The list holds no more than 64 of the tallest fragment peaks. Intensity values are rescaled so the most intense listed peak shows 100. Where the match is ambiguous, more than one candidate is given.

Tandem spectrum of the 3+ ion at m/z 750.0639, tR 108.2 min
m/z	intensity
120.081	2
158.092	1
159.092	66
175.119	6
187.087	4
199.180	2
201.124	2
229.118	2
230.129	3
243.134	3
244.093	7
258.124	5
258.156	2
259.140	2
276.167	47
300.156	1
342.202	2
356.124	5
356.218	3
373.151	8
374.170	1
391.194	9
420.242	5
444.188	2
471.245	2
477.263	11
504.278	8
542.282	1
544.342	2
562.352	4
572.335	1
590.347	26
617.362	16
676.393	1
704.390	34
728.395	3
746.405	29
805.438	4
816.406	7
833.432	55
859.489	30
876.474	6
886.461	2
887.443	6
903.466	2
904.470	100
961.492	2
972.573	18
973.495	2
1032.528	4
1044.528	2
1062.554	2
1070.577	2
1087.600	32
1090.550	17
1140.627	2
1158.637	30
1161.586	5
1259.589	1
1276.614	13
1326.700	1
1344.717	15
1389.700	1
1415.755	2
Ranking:
- [TMTpro]-DGLNEAWADLLELIDTR [99%]
Modified residues: a TMTpro tag on the N-terminus
Chemical formula: C93[13C]7H159N23[15N]2O33
Monoisotopic mass: 2247.1708 Da
Matched intensity: 96%
Bonds covered: 16 of 16
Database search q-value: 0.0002
Protein match: Spectrin beta chain (Sptbn1, A6JQC5)
Location: 1781-1797
Precursor neutral mass: 2247.170 Da
Peaks accounted for: [(158.092, "y1-17"), (159.092, "immonium W"), (175.119, "y1"), (201.124, "DL-28 internal"), (229.118, "DL internal"), (230.129, "AW-28 internal"), (243.134, "LE internal"), (244.093, "NE internal"), (258.124, "AW internal"), (258.156, "y2-18"), (259.140, "y2-17"), (276.167, "y2"), (300.156, "ADL internal"), (342.202, "DLL internal"), (356.218, "LLE internal"), (373.151, "WAD internal"), (374.170, "y3-17"), (391.194, "y3"), (420.242, "b1"), (444.188, "AWAD internal"), (471.245, "DLLE internal"), (477.263, "b2"), (504.278, "y4"), (562.352, "a3"), (572.335, "b3-18"), (590.347, "b3"), (617.362, "y5"), (676.393, "a4"), (704.390, "b4"), (728.395, "y6-18"), (746.405, "y6"), (805.438, "a5"), (816.406, "b5-17"), (833.432, "b5"), (859.489, "y7"), (876.474, "a6"), (886.461, "y15^2"), (887.443, "b6-17"), (904.470, "b6"), (972.573, "y8"), (1062.554, "a7"), (1070.577, "y9-17"), (1087.600, "y9"), (1090.550, "b7"), (1140.627, "y10-18"), (1158.637, "y10"), (1161.586, "b8"), (1259.589, "b9-17"), (1276.614, "b9"), (1326.700, "y11-18"), (1344.717, "y11"), (1389.700, "b10"), (1415.755, "y12")]

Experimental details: The biological material was derived from Rattus norvegicus. Experimental condition: material: hippocampus; time: young adult (8 weeks old at start); tmt mix: ethanol gavage and water gavage rats; fraction: 2. The protease used was trypsin. Spectra were acquired on Q Exactive HF.